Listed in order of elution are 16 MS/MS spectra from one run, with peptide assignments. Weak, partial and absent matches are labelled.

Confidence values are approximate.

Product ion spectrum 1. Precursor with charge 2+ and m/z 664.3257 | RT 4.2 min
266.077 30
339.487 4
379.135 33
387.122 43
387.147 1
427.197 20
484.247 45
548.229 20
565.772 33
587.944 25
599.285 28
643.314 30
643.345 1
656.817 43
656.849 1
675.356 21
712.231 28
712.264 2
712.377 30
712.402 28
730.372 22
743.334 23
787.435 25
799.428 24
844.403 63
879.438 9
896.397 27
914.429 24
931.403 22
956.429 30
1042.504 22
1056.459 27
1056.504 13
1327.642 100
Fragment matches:
- 484.247: y4
- 599.285: y5
- 914.429: y8
- 1042.504: y9
- 844.403: b8
- 1056.504: b10
- 896.397: y8-18
Sequence: TPSKDSLDPDPR
Estimated probability: 90%
Monoisotopic mass: 1326.6416 Da
Explained intensity: 25%
Backbone bonds with an ion: 5 of 11
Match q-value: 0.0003
Order not fixed by the main ion series: T1-S3, D5-L7, P9-D10, P11-R12

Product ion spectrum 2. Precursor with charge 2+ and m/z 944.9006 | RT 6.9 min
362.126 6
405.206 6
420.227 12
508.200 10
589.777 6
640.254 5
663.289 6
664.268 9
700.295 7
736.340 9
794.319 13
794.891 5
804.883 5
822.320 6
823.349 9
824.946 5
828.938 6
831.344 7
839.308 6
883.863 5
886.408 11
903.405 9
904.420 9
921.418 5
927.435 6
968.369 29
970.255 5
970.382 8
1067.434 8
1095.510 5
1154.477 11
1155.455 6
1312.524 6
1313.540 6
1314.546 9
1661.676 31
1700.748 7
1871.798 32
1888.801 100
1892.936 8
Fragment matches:
- 794.319: y6
- 968.369: y8
- 1067.434: y9
- 1154.477: y10
- 1661.676: y15
- 831.344: y15(2+)
- 921.418: b9
- 1095.510: b11
- 903.405: b9-18
- 904.420: b9-17
- 1888.801: p
Sequence: NIGYESASVSSTC[+57.0215]EPC[+57.0215]K
Estimated probability: 90%
Monoisotopic mass: 1887.7979 Da
Explained intensity: 50%
Backbone bonds with an ion: 5 of 16
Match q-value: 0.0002
Order not fixed by the main ion series: N1-I2, G3-A7, T12-K17

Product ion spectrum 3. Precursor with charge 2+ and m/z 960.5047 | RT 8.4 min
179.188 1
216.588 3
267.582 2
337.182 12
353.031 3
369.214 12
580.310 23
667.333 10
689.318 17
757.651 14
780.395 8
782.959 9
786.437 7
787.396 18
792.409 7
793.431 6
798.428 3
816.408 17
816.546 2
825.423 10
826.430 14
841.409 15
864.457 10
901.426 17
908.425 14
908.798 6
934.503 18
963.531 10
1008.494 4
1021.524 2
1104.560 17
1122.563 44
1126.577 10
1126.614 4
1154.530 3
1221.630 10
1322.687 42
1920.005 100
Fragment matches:
- 792.409: y8
- 934.503: y10
- 1021.524: y11
- 1122.563: y12
- 1221.630: y13
- 1322.687: y14
- 369.214: b4
- 798.428: b9
- 1104.560: y12-18
- 816.408: y18-17(2+)
- 580.310: b7-18
Sequence: VTAPASATVTSAAGTSATISR
Estimated probability: 90%
Monoisotopic mass: 1918.9960 Da
Explained intensity: 37%
Backbone bonds with an ion: 7 of 20
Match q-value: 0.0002
Order not fixed by the main ion series: V1-P4, A5-A7, G14-R21

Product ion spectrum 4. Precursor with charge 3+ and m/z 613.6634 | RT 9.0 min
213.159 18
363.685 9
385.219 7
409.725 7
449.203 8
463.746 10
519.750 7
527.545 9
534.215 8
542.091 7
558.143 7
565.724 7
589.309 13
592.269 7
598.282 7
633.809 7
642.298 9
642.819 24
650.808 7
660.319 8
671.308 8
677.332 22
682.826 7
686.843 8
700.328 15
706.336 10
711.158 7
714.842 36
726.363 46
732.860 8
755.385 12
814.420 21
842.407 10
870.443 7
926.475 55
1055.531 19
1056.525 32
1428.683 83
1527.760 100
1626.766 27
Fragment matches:
- 385.219: y3
- 589.309: y5
- 726.363: y6
- 363.685: y6(2+)
- 926.475: y8
- 463.746: y8(2+)
- 1055.531: y9
- 642.819: y11(2+)
- 1428.683: y13
- 714.842: y13(2+)
- 1527.760: y14
- 870.443: y16(2+)
- 213.159: b2
- 519.750: y9-17(2+)
- 633.809: y11-18(2+)
- 677.332: y12-18(2+)
- 706.336: y13-17(2+)
- 755.385: y14-18(2+)
Sequence: VLVVGSTQESLHGFTHK
Estimated probability: 99%
Monoisotopic mass: 1837.9686 Da
Explained intensity: 68%
Backbone bonds with an ion: 10 of 16
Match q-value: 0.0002
Order not fixed by the main ion series: G5-S6, T7-Q8, S10-L11, G13-F14, T15-K17

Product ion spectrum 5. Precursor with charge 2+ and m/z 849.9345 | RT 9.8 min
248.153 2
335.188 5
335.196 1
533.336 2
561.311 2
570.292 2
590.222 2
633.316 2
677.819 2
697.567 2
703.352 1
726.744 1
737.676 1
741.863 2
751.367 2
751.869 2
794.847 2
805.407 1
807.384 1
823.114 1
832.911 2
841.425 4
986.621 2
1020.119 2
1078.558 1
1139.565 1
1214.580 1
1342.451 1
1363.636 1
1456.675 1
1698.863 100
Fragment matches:
- 335.196: y3
- 533.336: y5
- 1139.565: y10
- 570.292: y10(2+)
- 633.316: b11(2+)
- 741.863: y13-18(2+)
- 841.425: p-17(2+)
Sequence: VVFVDYGDRDVVSTK
Estimated probability: 90%
Monoisotopic mass: 1697.8625 Da
Explained intensity: 9%
Backbone bonds with an ion: 4 of 14
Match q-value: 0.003
Order not fixed by the main ion series: V1-D5, Y6-D10, S13-K15

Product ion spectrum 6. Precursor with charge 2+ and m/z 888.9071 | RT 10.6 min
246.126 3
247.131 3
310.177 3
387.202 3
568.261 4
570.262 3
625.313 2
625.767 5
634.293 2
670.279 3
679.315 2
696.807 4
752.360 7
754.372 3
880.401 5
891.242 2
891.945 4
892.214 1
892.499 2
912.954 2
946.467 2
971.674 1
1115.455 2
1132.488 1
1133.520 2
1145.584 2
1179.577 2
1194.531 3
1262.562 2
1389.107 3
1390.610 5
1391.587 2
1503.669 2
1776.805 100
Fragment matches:
- 310.177: y2
- 568.261: y4
- 946.467: y7
- 1390.610: y11
- 1503.669: y12
- 752.360: y12(2+)
- 387.202: b3
- 246.126: a2
- 880.401: p-17(2+)
- 1776.805: p
Sequence: C[+57.0215]ILEEADHLQEEYK
Estimated probability: 90%
Monoisotopic mass: 1775.8036 Da
Explained intensity: 69%
Backbone bonds with an ion: 5 of 13
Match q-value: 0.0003
Order not fixed by the main ion series: C1-I2, E4-D7, H8-Q10, Y13-K14

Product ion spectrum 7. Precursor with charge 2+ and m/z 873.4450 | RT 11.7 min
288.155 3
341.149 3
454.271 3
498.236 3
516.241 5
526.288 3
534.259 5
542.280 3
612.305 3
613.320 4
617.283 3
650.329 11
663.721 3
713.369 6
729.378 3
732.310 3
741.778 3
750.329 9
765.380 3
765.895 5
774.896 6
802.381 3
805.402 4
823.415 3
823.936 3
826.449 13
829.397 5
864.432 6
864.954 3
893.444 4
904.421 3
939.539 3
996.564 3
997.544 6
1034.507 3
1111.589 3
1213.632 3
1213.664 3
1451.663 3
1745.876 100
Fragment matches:
- 713.369: y6
- 826.449: y7
- 939.539: y8
- 996.564: y9
- 1111.589: y10
- 650.329: y12(2+)
- 534.259: b5
- 750.329: b7
- 765.380: y14-18(2+)
- 765.895: y14-17(2+)
- 516.241: b5-18
- 617.283: b6-18
- 732.310: b7-18
- 864.432: p-18(2+)
- 1745.876: p
- 288.155: int(TSV)
Sequence: TPTFSTDGILTSVNHR
Estimated probability: 90%
Monoisotopic mass: 1744.8744 Da
Explained intensity: 70%
Backbone bonds with an ion: 7 of 15
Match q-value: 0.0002
Order not fixed by the main ion series: T1-F4, T11-R16

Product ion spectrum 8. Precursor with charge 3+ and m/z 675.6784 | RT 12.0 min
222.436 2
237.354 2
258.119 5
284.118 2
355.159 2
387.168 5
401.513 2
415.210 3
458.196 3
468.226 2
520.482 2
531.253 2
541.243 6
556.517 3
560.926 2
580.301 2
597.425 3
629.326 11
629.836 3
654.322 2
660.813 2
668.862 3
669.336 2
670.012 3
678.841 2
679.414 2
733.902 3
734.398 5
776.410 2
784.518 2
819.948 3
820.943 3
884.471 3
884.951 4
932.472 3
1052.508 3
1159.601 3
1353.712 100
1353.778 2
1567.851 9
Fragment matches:
- 932.472: y8
- 1159.601: y10
- 580.301: y10(2+)
- 1353.712: y12
- 733.902: y13(2+)
- 1567.851: y14
- 819.948: y15(2+)
- 884.471: y16(2+)
- 258.119: b2
- 387.168: b3
- 458.196: b4
- 541.243: b5-18
- 654.322: b6-18
- 670.012: p-17(3+)
Sequence: AWEATLPPLNDSVQAEKR
Estimated probability: 90%
Monoisotopic mass: 2024.0327 Da
Explained intensity: 67%
Backbone bonds with an ion: 7 of 17
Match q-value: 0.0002
Order not fixed by the main ion series: A1-W2, L9-N10, D11-R18

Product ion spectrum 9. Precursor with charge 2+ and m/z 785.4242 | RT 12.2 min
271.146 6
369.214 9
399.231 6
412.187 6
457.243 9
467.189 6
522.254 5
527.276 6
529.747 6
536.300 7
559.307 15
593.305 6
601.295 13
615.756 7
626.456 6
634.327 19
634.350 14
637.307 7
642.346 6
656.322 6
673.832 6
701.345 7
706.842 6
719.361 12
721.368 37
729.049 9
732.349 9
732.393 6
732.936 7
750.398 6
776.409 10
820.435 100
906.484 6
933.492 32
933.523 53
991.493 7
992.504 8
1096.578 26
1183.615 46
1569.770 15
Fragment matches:
- 634.327: y6
- 721.368: y7
- 820.435: y8
- 933.523: y9
- 1096.578: y10
- 1183.615: y11
- 637.307: b6
- 750.398: b7
- 559.307: y5-18
- 369.214: b4-18
- 732.393: b7-18
- 776.409: p-18(2+)
Sequence: LSSVSYLVSGTESIK
Estimated probability: 90%
Monoisotopic mass: 1568.8298 Da
Explained intensity: 58%
Backbone bonds with an ion: 6 of 14
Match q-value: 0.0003
Order not fixed by the main ion series: L1-V4, G10-K15

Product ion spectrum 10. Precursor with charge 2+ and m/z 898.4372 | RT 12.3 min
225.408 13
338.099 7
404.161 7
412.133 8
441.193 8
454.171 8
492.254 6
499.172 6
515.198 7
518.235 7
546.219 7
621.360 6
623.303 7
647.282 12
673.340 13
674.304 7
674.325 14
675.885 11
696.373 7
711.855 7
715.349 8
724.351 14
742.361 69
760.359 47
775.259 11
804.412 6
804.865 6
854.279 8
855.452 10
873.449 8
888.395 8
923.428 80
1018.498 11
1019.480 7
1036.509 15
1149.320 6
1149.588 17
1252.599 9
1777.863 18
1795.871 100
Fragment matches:
- 673.340: y5
- 923.428: y7
- 1149.588: y9
- 804.412: y13(2+)
- 647.282: b6
- 760.359: b7
- 873.449: b8
- 1036.509: b9
- 492.254: y4-18
- 1019.480: y8-17
- 742.361: b7-18
- 855.452: b8-18
- 1018.498: b9-18
- 1795.871: p
Sequence: STEDLTLLYSYEHPK
Estimated probability: 90%
Monoisotopic mass: 1794.8676 Da
Explained intensity: 64%
Backbone bonds with an ion: 6 of 14
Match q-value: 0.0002
Order not fixed by the main ion series: S1-T2, E3-T6, Y11-K15

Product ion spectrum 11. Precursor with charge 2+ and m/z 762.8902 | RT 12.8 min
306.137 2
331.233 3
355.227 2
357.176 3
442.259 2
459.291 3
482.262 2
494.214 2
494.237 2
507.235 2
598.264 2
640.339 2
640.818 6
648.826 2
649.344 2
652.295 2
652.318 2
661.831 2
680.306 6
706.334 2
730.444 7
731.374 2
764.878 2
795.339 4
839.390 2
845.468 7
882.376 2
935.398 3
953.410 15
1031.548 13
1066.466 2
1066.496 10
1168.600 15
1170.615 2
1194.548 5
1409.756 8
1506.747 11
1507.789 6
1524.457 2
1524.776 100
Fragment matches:
- 331.233: y3
- 459.291: y4
- 730.444: y7
- 845.468: y8
- 1031.548: y9
- 1168.600: y10
- 648.826: y11(2+)
- 1409.756: y12
- 357.176: b3
- 494.237: b4
- 680.306: b5
- 795.339: b6
- 882.376: b7
- 953.410: b8
- 1066.496: b9
- 1194.548: b10
- 442.259: y4-17
- 935.398: b8-18
- 652.318: a5
- 1524.776: p
Sequence: DLQHWDSALQLAK
Estimated probability: 99%
Monoisotopic mass: 1523.7732 Da
Explained intensity: 79%
Backbone bonds with an ion: 10 of 12
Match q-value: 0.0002
Order not fixed by the main ion series: L11-K13

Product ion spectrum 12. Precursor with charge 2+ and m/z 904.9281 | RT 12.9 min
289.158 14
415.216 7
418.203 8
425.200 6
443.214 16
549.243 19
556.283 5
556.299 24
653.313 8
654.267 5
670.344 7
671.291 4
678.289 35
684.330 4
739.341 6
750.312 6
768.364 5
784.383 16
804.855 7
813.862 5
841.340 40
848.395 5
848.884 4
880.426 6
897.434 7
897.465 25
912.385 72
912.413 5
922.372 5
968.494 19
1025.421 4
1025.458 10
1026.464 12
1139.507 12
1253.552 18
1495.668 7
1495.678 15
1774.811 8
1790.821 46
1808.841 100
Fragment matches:
- 289.158: y2
- 418.203: y3
- 549.243: y4
- 678.289: y5
- 841.340: y6
- 912.385: y7
- 1025.458: y8
- 1139.507: y9
- 1253.552: y10
- 1495.678: y12
- 848.395: y14(2+)
- 443.214: b4
- 556.299: b5
- 670.344: b6
- 784.383: b7
- 897.465: b8
- 968.494: b9
- 739.341: y12-18(2+)
- 425.200: b4-18
- 653.313: b6-17
- 880.426: b8-17
- 415.216: a4
- 1808.841: p
- 1026.464: y8 13C
Sequence: IAEEINNIAYEMENR
Estimated probability: 99%
Monoisotopic mass: 1807.8411 Da
Explained intensity: 80%
Backbone bonds with an ion: 12 of 14
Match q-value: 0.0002
Order not fixed by the main ion series: A2-E3, N14-R15

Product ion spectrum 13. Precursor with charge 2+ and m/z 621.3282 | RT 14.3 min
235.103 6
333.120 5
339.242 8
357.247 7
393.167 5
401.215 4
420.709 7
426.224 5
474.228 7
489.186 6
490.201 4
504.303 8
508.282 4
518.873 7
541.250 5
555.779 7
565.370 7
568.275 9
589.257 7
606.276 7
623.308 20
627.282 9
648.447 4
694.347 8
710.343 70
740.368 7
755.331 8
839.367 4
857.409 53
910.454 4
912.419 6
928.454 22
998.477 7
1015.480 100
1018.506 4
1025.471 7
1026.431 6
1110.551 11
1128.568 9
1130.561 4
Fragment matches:
- 508.282: y4
- 623.308: y5
- 710.343: y6
- 857.409: y7
- 928.454: y8
- 1015.480: y9
- 1128.568: y10
- 606.276: y5-17
- 910.454: y8-18
- 998.477: y9-17
- 1110.551: y10-18
- 555.779: y10-18(2+)
Sequence: LLSAFSDFVSR
Estimated probability: 99%
Monoisotopic mass: 1240.6452 Da
Explained intensity: 64%
Backbone bonds with an ion: 7 of 10
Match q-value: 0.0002
Order not fixed by the main ion series: F8-R11

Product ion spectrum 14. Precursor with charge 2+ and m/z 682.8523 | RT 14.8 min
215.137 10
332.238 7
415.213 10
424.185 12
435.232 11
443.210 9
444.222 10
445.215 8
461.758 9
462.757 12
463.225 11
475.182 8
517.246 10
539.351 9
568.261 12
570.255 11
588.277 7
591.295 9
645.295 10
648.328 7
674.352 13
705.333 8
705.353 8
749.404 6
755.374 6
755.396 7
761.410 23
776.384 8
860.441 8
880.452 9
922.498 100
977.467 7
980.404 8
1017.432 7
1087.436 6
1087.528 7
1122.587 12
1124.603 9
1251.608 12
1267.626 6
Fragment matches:
- 922.498: y8
- 461.758: y8(2+)
- 1122.587: y10
- 1251.608: y11
- 443.210: b4
- 215.137: a2
- 415.213: a4
- 674.352: p-17(2+)
- 424.185: int(FFE)
- 705.353: int(PAFFEL)
Sequence: LEEAPAFFELAK
Estimated probability: 90%
Monoisotopic mass: 1363.7024 Da
Explained intensity: 43%
Backbone bonds with an ion: 3 of 11
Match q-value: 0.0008
Order not fixed by the main ion series: E3-A4, P5-K12

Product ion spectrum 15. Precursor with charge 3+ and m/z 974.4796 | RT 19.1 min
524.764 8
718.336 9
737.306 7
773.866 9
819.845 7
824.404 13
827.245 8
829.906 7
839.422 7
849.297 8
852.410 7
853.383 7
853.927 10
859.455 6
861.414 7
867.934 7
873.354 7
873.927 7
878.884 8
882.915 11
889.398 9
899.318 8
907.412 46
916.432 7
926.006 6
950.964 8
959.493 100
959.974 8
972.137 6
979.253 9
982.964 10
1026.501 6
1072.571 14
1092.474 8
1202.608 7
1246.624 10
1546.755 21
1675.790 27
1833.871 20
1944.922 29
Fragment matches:
- 959.493: y8
- 1072.571: y9
- 1246.624: y11
- 1092.474: b9
- 1546.755: b13
- 773.866: b13(2+)
- 1675.790: b14
- 889.398: b7-17
- 916.432: b16-18(2+)
- 1944.922: b17-18
Sequence: NHYLNTYEGLVELESSLPDFVTQPR
Estimated probability: 60%

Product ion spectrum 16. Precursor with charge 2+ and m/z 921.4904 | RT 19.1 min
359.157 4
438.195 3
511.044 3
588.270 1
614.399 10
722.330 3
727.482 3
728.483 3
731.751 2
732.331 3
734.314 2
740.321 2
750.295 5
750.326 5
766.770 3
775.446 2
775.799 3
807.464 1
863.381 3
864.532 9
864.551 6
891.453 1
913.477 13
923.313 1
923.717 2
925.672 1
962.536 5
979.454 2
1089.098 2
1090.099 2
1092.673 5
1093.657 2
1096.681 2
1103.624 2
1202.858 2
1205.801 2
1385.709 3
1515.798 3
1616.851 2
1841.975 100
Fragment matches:
- 614.399: y5
- 727.482: y6
- 864.532: y7
- 1092.673: y9
- 750.326: b6
- 962.536: y8-17
- 732.331: b6-18
- 722.330: a6
- 1841.975: p
Sequence: DLTQEYLDHLLVNLR
Estimated probability: 90%
Monoisotopic mass: 1840.9683 Da
Explained intensity: 62%
Backbone bonds with an ion: 4 of 14
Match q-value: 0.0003
Order not fixed by the main ion series: D1-Y6, L7-D8, L11-R15

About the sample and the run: Organism: Mus musculus. Sample conditions: method: nanoLC-MS/MS, timsTOF Pro. The proteins had been digested by trypsin.